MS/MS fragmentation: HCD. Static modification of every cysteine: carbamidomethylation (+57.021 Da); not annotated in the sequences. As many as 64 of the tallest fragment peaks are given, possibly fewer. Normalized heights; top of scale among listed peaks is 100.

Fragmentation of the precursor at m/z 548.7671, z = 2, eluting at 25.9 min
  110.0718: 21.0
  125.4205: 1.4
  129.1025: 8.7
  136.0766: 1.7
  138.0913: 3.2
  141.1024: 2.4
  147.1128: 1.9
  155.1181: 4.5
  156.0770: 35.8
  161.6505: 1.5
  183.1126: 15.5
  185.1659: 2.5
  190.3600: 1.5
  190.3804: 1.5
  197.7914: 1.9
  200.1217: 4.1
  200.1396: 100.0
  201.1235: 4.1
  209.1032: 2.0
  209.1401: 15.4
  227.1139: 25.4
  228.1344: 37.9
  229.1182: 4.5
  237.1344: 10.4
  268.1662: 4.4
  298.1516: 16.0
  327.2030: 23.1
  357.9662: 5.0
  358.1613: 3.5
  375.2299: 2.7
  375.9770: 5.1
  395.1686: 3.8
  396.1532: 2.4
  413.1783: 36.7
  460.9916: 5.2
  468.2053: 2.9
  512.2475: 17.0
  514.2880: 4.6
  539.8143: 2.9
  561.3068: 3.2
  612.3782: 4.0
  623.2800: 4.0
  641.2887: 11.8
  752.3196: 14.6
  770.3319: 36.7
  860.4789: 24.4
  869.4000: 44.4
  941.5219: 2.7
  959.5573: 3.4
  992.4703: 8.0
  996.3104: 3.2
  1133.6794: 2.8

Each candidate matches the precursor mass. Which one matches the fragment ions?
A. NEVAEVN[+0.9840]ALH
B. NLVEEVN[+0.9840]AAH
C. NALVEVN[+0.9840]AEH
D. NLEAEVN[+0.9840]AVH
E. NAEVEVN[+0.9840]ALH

B

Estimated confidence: 0.99
Fragment annotation:
m/z 110.0718: imm(H)
m/z 156.0770: y1
m/z 200.1396: a2
m/z 201.1235: int. VE-CO
m/z 209.1032: y2-H2O
m/z 227.1139: y2
m/z 228.1344: b2
m/z 229.1182: int. VE
m/z 298.1516: y3
m/z 327.2030: b3
m/z 358.1613: int. VEE
m/z 395.1686: y4-H2O
m/z 396.1532: y4-NH3
m/z 413.1783: y4
m/z 512.2475: y5
m/z 623.2800: y6-H2O
m/z 641.2887: y6
m/z 752.3196: y7-H2O
m/z 770.3319: y7
m/z 869.4000: y8